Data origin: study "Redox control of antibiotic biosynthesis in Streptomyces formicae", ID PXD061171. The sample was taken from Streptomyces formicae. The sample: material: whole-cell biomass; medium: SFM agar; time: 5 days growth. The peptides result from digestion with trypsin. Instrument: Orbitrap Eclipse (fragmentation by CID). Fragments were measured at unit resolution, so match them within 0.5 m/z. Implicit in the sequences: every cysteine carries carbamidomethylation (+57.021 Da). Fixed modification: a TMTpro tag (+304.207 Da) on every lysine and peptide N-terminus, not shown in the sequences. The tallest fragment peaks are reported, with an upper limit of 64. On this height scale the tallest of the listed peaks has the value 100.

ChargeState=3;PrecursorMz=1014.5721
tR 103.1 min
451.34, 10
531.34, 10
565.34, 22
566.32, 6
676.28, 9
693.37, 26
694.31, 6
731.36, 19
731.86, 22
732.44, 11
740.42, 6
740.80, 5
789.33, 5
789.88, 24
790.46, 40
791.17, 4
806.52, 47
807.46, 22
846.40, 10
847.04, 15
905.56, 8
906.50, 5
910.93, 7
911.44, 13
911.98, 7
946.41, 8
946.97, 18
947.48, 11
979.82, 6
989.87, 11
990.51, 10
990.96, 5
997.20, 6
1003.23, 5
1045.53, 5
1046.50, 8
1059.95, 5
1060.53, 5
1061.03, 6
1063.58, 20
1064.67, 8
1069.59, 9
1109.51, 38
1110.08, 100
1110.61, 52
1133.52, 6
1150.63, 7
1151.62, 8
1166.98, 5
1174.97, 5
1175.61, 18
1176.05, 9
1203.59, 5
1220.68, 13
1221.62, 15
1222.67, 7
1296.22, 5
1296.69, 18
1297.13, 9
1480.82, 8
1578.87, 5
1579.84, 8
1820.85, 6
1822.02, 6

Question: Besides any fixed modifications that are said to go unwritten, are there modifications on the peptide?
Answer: Negative.

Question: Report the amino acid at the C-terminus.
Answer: K (lysine).

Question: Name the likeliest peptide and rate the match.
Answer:
* LIPSENYVSTAVLEASGTVLQNK 99%

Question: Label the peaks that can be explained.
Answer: 451.34 y(1) | 565.34 y(2) | 693.37 y(3) | 806.52 y(4) | 905.56 y(5) | 1063.58 y(7) | 1150.63 y(8) | 1221.62 y(9) | 911.98 y(15)++ | 531.34 b(2) | 1220.68 b(8) | 740.42 b(11)++ | 1578.87 b(12) | 789.88 b(12)++ | 846.40 b(13)++ | 1820.85 b(14) | 910.93 b(14)++ | 946.97 b(15)++ | 989.87 b(16)++ | 1175.61 b(20)++ | 1296.69 b(22)++ | 1045.53 y(7)-H2O | 1046.50 y(7)-NH3 | 731.36 b(11)-H2O++ | 1059.95 b(18)-H2O++ | 1110.08 b(19)-H2O++ | 676.28 y(3)-NH3 or y(10)++ | 566.32 y(2) iso1 | 694.31 y(3) iso1 | 807.46 y(4) iso1 | 906.50 y(5) iso1 | 1064.67 y(7) iso1 | 1222.67 y(9) iso1

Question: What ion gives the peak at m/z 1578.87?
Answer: It is b(12) at m/z 1578.87: the first 12 residues (LIPSENYVSTAV), charge 1+.

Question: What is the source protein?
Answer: Serine hydroxymethyltransferase (glyA, A0A291QEP3), residues 42 to 64.